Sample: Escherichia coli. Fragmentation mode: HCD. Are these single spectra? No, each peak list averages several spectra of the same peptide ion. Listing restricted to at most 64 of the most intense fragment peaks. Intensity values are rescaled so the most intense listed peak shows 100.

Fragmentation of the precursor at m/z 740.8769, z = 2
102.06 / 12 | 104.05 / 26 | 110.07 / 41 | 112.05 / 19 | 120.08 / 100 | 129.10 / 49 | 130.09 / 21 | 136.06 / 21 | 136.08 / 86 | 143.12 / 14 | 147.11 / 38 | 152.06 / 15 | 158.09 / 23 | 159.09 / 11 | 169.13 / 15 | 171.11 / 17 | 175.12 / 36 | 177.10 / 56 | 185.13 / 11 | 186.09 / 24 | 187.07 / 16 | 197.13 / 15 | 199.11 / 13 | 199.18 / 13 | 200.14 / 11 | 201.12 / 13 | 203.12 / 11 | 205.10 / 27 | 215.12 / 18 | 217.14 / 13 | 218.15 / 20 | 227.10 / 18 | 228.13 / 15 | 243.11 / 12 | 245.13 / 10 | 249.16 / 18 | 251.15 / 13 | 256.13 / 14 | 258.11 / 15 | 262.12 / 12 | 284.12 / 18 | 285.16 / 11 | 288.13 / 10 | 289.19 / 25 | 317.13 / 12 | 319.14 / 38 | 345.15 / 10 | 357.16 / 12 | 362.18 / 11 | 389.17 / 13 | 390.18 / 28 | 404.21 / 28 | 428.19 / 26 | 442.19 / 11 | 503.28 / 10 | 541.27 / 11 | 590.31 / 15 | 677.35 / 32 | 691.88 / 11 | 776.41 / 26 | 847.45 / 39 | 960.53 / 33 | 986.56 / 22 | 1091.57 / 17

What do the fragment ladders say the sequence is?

Precursor: m/z 740.8769; charge: 2+; neutral mass: 1479.739 Da.

y series read C-terminus first; origin at water plus a proton (19.018):
y1 147.11: +128.09 = K
y2 218.15: +71.04 = A
y3 289.19: +71.04 = A
y4 404.21: +115.02 = D
y5 503.28: +99.07 = V
y6 590.31: +87.03 = S
y7 677.35: +87.04 = S
y8 776.41: +99.06 = V
y9 847.45: +71.04 = A
y10 960.53: +113.08 = L/I
y11 1091.57: +131.04 = M
Remainder from the last y ion to MH+: 389.18 = residues not identified by this step

b-ion series, N-terminus onward, starting at 1.007 (a proton):
b2 205.10: +204.09 = maybe F + G; order not shown
b3 319.14: +114.04 = N
b4 390.18: +71.04 = A

From these steps alone: [204.09 Da]NAMLAVSSVDAAK. L stands for leucine or isoleucine, which have the same mass.

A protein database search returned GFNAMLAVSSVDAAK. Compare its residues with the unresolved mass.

204.09 Da is GF, whose residues add up to 204.090.
Peptide mass: 1479.739 Da (calculated).

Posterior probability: 99%
Interpreted peaks: F immonium at 120.08; a_2+ at 177.10; y_1-H2O+ at 129.10; y_9+ at 847.45; y_1+ at 147.11; b_3+ at 319.14; y_10+ at 960.53; y_7+ at 677.35; y_4+ at 404.21; b_4+ at 390.18; b_2+ at 205.10; y_8+ at 776.41; M immonium at 104.05; y_3+ at 289.19; NA internal at 186.09; NA-CO internal at 158.09; y_1-NH3+ at 130.09; y_2+ at 218.15; y_11+ at 1091.57; AV internal at 171.11; DA internal at 187.07; y_6+ at 590.31; DAA internal at 258.11; AV-CO internal at 143.12; ML-CO internal at 217.14; y_2-NH3+ at 201.12; SSVD internal at 389.17; NAM internal at 317.13; FN internal at 262.12; y_2-H2O+ at 200.14; LA internal at 185.13; a_4+ at 362.18; y_5+ at 503.28; ML internal at 245.13